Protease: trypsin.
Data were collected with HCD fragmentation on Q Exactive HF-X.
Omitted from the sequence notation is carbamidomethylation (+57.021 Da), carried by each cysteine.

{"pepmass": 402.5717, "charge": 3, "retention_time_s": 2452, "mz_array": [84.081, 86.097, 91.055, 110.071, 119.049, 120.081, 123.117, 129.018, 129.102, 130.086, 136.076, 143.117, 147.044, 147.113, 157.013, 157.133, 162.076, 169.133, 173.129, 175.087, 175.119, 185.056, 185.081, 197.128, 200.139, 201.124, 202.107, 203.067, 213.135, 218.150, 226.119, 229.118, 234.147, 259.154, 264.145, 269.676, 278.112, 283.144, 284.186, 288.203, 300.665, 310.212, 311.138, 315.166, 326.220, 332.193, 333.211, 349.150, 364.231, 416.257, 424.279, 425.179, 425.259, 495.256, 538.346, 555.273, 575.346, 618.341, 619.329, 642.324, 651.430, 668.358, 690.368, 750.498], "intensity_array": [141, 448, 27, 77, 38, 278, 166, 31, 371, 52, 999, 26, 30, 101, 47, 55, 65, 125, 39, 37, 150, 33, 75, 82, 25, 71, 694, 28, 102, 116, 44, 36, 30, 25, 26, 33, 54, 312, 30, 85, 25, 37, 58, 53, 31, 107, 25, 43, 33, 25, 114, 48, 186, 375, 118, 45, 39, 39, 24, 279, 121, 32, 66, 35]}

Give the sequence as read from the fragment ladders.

The precursor's neutral mass is 1204.693 Da, given m/z 402.5717 and charge 3+.

The y ions, taken from the C-terminus, build up from water plus a proton (19.018):
y1 175.119: +156.101 = R
y2 288.203: +113.084 = L/I
y3 425.259: +137.056 = H
y4 538.346: +113.087 = L/I
y5 651.430: +113.084 = L/I
y6 750.498: +99.068 = V
Between the last y ion and the whole peptide (MH+): 455.20 = an open gap

From the N-terminus, the b series, with one proton (1.007) as its origin:
b(n) 555.273: +554.266 = an open gap
b(n) 668.358: +113.085 = L/I

Result: <gap 455.20>VLLHLR, incomplete where a mass is shown. L is written for L/I.

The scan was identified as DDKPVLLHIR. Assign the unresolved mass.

The gap of 455.20 is DDKP, calculated 455.202.
Peptide mass: 1204.693 Da (calculated).

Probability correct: 0.99
Labelled peaks:
| m/z | ion |
|---|---|
| 175.12 | y1 |
| 288.20 | y2 |
| 425.26 | y3 |
| 213.14 | y3^2 |
| 538.35 | y4 |
| 269.68 | y4^2 |
| 651.43 | y5 |
| 326.22 | y5^2 |
| 750.50 | y6 |
| 424.28 | y7^2 |
| 364.23 | y9^3 |
| 555.27 | b5 |
| 668.36 | b6 |
| 203.07 | a2 |
| 310.21 | internal PVL |
| 84.08 | Imm-K-NH3 |
| 86.10 | Imm-L/I |
| 110.07 | Imm-H |